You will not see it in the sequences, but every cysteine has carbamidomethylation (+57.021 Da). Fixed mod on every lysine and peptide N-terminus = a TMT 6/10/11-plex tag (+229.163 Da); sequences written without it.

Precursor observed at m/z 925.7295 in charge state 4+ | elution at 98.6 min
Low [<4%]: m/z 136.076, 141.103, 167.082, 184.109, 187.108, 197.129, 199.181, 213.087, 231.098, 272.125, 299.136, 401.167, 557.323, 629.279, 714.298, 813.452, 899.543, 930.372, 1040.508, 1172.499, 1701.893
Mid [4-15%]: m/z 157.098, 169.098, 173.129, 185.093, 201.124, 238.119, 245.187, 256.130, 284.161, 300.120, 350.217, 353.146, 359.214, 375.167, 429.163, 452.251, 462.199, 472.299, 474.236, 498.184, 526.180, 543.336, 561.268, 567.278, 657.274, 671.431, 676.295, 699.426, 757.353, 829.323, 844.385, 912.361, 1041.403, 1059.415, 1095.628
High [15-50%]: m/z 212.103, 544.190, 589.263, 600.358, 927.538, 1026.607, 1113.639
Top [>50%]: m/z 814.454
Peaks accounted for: {"y2": 245.19, "b1": 359.21, "b2": 472.30, "b3": 543.34, "b4": 600.36, "b5": 699.43, "b6": 814.45, "b7": 927.54, "b8": 1026.61, "b9": 1113.64, "b14": 1701.89, "b9-H2O": 1095.63, "a5": 671.43, "a7": 899.54, "internal-PA-CO": 141.10, "internal-GV": 157.10, "internal-SP-H2O": 167.08, "internal-PA": 169.10, "internal-SI-CO": 173.13, "internal-PN-CO": 184.11, "internal-SP": 185.09, "internal-VS": 187.11, "internal-SI": 201.12, "internal-PN": 212.10, "internal-DP": 213.09, "internal-TE": 231.10, "internal-PAS-H2O": 238.12, "internal-PAS": 256.13, "internal-GVD": 272.13, "internal-VSP": 284.16, "internal-SPN": 299.14, "internal-PSD": 300.12, "internal-PNY": 375.17, "internal-DLGD": 401.17, "internal-PSDE": 429.16, "internal-SPNY": 462.20, "internal-PNYV": 474.24, "internal-PSDED": 544.19, "internal-PNYVD": 589.26, "internal-PSDEDL": 657.27, "immonium Y": 136.08}
Sequence: ELAGVDLVSPNYVDPASITLPSDEDLGDTEIII
Estimated confidence: strong, 90%
Theoretical neutral mass: 3698.8869 Da | Bonds covered: 11 of 32 | Protein match: NADH dehydrogenase [ubiquinone] 1 beta subcomplex subunit 11, mitochondrial (NP15.6, Q9V3L7) | Taxon: Drosophila melanogaster | Stretches of unproven order: P10-D14, P15-I31

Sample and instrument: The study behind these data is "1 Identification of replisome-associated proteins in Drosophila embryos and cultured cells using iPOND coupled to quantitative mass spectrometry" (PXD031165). The sample was sourced from Drosophila melanogaster. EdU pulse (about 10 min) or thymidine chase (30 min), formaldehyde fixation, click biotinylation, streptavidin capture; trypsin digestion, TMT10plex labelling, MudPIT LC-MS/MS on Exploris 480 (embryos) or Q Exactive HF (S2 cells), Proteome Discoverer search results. Sample conditions: extract: iPOND streptavidin pull-down of EdU-labelled nascent chromatin; multiplexed conditions: EdU pulse and thymidine chase replicates. Digestion: trypsin. The peptide ions were fragmented by HCD.